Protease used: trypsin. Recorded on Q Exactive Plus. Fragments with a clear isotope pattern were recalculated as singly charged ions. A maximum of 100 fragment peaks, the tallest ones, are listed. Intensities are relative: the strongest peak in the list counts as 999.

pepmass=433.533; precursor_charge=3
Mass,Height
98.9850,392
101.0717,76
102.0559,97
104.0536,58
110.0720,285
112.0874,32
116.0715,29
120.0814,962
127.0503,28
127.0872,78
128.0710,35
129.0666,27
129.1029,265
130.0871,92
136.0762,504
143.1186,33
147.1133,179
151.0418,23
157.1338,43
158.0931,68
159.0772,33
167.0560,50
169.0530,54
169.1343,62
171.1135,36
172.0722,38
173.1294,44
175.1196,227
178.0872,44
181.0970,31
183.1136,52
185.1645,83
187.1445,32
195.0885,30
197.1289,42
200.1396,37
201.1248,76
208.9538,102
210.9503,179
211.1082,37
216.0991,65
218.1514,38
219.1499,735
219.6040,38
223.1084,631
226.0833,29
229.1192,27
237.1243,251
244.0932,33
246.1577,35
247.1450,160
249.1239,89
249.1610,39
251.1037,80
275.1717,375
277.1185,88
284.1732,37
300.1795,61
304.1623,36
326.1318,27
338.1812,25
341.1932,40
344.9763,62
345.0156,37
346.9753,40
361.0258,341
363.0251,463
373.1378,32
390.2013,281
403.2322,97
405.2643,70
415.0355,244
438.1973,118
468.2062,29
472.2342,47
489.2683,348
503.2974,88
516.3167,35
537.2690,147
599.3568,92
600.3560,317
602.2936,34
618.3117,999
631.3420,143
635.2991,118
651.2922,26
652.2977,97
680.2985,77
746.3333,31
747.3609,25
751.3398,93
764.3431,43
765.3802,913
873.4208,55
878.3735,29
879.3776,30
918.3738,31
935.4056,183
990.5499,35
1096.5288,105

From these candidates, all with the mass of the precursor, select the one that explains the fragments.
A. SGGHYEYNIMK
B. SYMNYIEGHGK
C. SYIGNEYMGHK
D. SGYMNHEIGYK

The peptide is SYIGNEYMGHK (C). Matched b and y ion counts: 1 for A, 3 for B, 9 for C and 1 for D.

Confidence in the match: 0.99
Matched peaks:
102.06  Imm-E
104.05  Imm-M
110.07  Imm-H
129.10  y1-18
130.09  y1-17
136.08  Imm-Y
147.11  y1
223.11  a2
251.10  b2
284.17  y2
341.19  y3
468.21  y8^2
472.23  y4
635.30  y5
746.33  y6-18
764.34  y6
918.37  y8-17
935.41  y8